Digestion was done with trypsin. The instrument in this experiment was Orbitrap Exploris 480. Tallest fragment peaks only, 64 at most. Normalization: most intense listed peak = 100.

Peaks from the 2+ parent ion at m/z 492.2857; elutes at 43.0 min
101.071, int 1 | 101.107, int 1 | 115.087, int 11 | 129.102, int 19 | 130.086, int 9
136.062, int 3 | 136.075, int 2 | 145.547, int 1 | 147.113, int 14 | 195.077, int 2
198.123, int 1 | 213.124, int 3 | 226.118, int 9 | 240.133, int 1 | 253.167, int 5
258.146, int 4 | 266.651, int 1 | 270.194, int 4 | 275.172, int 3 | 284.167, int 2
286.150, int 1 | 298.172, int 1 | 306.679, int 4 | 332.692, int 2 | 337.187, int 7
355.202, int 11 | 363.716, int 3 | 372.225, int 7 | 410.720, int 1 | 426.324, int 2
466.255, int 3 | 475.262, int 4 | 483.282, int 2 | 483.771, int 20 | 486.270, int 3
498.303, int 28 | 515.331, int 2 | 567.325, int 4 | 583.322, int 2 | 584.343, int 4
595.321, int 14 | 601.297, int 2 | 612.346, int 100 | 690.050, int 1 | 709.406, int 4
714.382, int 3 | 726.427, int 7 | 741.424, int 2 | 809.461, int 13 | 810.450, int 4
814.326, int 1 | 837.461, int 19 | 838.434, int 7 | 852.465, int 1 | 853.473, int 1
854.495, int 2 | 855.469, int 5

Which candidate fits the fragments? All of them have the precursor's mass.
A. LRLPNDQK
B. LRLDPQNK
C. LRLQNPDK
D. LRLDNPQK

Choose D, LRLDNPQK. The matched b and y ions number 8 for A, 7 for B, 5 for C and 13 for D.

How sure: 99%
Peak labels: Q immonium (101.071), K immonium (101.107), y1-H2O+ (129.102), y1-NH3+ (130.086), y1+ (147.113), PQ-CO internal (198.123), PQ internal (226.118), b2-NH3+ (253.167), y2-NH3+ (258.146), b2+ (270.194), y2+ (275.172), b5++ (306.679), b6++ (355.202), y3+ (372.225), b7-NH3++ (410.720), prec-H2O++ (483.282), prec-NH3++ (483.771), y4+ (486.270), b4+ (498.303), b5-NH3+ (595.321), y5+ (601.297), b5+ (612.346), b6+ (709.406), y6+ (714.382), a7+ (809.461), b7+ (837.461), y7-H2O+ (852.465)